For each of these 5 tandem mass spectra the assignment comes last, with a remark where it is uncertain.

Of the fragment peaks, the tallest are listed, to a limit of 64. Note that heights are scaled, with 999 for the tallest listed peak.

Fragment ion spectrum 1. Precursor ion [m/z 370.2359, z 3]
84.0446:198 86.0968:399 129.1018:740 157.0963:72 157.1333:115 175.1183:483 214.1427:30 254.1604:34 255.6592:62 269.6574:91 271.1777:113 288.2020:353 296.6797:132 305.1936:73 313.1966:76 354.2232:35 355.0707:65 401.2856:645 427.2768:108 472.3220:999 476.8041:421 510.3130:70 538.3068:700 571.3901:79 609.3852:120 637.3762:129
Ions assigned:
175.1183	y1 +R
288.2020	y2 +L
401.2856	y3 +I
472.3220	y4 +A
571.3901	y5 +V
476.8041	y8^2 +RPQ
157.0963	b2 +GV
313.1966	b3 +R
538.3068	b5 +PQ
269.6574	b5^2
637.3762	b6 +V
271.1777	y2-NH3
129.1018	a2
510.3130	a5
254.1604	int(RP)
84.0446	immonium Q-NH3
86.0968	immonium L/I
Matches: {"GVRPQVAILR": "99%"}
Calculated monoisotopic mass: 1107.6877 Da | Error: -1.6 ppm | Share of listed intensity explained: 88% | Residues whose order the peaks leave open: G1-V2, P4-Q5

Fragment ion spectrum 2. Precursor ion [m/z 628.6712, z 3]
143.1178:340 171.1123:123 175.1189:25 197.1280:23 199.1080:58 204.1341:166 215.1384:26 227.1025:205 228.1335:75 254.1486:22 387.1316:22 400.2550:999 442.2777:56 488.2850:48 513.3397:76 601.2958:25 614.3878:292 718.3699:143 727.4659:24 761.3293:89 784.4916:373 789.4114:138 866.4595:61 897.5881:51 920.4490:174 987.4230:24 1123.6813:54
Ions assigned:
204.1341	y2 +GK
400.2550	y4 +PV
513.3397	y5 +I
614.3878	y6 +T
727.4659	y7 +I
784.4916	y8 +G
897.5881	y9 +L
1123.6813	y11 +PE
171.1123	b2 +AV
228.1335	b3 +G
601.2958	b6 +MEL
761.3293	b7 +C[Carbamidomethyl]
987.4230	b9 +PE
143.1178	a2
197.1280	int(PV)
199.1080	int(PE-CO)
215.1384	int(IT)
227.1025	int(PE)
254.1486	int(PVG)
387.1316	int(C[Carbamidomethyl]PE)
Matches: {"AVGMELC[Carbamidomethyl]PELGITIPVGK": "50%", "AVGMELC[Carbamidomethyl]PELGLTIPVGK": "50%"}
Leucine and isoleucine cannot be told apart here.

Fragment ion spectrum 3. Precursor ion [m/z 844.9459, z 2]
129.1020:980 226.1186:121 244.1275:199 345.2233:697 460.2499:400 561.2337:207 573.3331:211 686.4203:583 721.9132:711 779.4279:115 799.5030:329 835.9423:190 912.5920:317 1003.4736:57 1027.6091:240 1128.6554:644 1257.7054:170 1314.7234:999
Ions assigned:
345.2233	y3 +LGR
460.2499	y4 +D
573.3331	y5 +I
686.4203	y6 +L
799.5030	y7 +I
912.5920	y8 +L
1027.6091	y9 +D
1128.6554	y10 +T
1257.7054	y11 +E
1314.7234	y12 +G
721.9132	y13^2 +K
779.4279	y14^2 +D
561.2337	b5
1003.4736	b9
835.9423	parent-H2O^2
244.1275	int(DK)
Matches: {"MDKGETDLILIDLGR": "99%"}
Calculated monoisotopic mass: 1687.8815 Da | Error: -2.5 ppm | Share of listed intensity explained: 85% | Residues whose order the peaks leave open: L13-R15

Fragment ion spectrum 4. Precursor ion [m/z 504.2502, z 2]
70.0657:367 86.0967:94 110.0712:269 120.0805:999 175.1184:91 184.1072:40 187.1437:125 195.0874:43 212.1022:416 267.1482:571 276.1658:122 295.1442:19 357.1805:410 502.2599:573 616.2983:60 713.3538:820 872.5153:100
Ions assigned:
175.1184	y1 +R
276.1658	y2 +T
502.2599	y4 +PE
616.2983	y5 +N
713.3538	y6 +P
357.1805	y6^2
295.1442	b2 +FF
267.1482	a2
184.1072	int(PN-CO)
212.1022	int(PN)
70.0657	immonium P
120.0805	immonium F
Matches: {"FFPNPETR": "99%"}
Calculated monoisotopic mass: 1006.4872 Da | Error: -1.4 ppm | Share of listed intensity explained: 88% | Residues whose order the peaks leave open: P5-E6

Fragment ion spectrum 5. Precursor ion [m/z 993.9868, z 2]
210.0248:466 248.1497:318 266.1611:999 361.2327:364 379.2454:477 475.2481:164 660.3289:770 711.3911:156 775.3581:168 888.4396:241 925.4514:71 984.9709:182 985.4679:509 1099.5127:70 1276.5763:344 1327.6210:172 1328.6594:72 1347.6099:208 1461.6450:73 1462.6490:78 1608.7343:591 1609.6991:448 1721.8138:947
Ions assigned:
475.2481	y4
660.3289	y6 +GQ
775.3581	y7 +D
888.4396	y8 +I
1276.5763	y11 +SWD
1347.6099	y12 +A
1461.6450	y13 +N
1608.7343	y14 +F
1721.8138	y15 +I
925.4514	y16^2 +K
266.1611	b2 +HK
379.2454	b3 +I
711.3911	b6 +FNA
1099.5127	b9 +SWD
1327.6210	b11 +ID
248.1497	b2-H2O
361.2327	b3-H2O
984.9709	parent-H2O^2
985.4679	parent-NH3^2
1462.6490	y13+i
Matches: {"HKIFNASWDIDGQAQEK": "99%"}
Calculated monoisotopic mass: 1985.9595 Da | Error: -0.2 ppm | Share of listed intensity explained: 87% | Residues whose order the peaks leave open: S7-D9, G12-Q13, A14-K17

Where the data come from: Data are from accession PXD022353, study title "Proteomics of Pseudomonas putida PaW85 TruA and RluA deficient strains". The sample was obtained from Pseudomonas putida KT2440. Proteolysis was carried out with trypsin. Instrument: LTQ Orbitrap XL.